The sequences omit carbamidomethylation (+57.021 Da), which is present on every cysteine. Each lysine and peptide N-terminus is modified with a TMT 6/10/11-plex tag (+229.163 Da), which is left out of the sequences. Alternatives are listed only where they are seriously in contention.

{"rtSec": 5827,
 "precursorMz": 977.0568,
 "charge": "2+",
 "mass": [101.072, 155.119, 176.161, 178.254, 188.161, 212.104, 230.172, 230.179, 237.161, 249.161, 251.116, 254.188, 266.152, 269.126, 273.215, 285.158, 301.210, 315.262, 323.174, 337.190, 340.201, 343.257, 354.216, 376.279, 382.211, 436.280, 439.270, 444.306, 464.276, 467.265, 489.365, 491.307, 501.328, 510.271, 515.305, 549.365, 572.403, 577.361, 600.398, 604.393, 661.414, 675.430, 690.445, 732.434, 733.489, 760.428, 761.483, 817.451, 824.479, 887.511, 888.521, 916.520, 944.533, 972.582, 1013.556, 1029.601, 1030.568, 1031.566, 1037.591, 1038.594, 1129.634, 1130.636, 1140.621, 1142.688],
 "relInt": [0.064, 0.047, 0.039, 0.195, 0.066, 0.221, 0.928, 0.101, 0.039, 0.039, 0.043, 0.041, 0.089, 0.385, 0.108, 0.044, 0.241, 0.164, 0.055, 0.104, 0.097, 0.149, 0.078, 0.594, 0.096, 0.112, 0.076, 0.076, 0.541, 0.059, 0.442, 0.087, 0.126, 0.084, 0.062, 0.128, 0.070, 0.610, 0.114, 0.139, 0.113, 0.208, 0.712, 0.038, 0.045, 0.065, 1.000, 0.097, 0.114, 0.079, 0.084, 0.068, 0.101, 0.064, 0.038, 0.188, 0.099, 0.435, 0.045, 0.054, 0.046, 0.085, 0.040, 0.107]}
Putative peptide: ITGVCGVNVYGLDK
Reliability: 0.99
Modifications: only the fixed ones
Elemental formula: C81[13C]8H147N19[15N]2O25S
Share of listed intensity explained: 31%
Source protein: Radical SAM domain protein (Dhaf_4178, B8FTU4)
Protein's organism: Desulfitobacterium hafniense
Neutral mass: 1952.099 Da
Matched peaks: 230.172 (intact tag) | 315.262 (a1) | 343.257 (b1) | 376.279 (y1) | 444.306 (b2) | 491.307 (y2) | 501.328 (b3) | 572.403 (a4) | 600.398 (b4) | 604.393 (y3) | 661.414 (y4) | 732.434 (a5) | 760.428 (b5) | 817.451 (b6) | 824.479 (y5) | 888.521 (a7) | 916.520 (b7) | 1030.568 (b8) | 1037.591 (y7) | 1038.594 (y7 M+1) | 1129.634 (b9)

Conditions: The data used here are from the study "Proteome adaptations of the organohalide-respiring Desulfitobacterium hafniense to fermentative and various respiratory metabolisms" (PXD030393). The analysed material came from Desulfitobacterium hafniense DCB-2. Conditions of this sample: strain: DCB-2; material: cells; extract: OFF-Gel peptide fraction; fraction: 07. Protease used: trypsin. The fragmentation method was HCD, and the measurements were made on Orbitrap Fusion Lumos.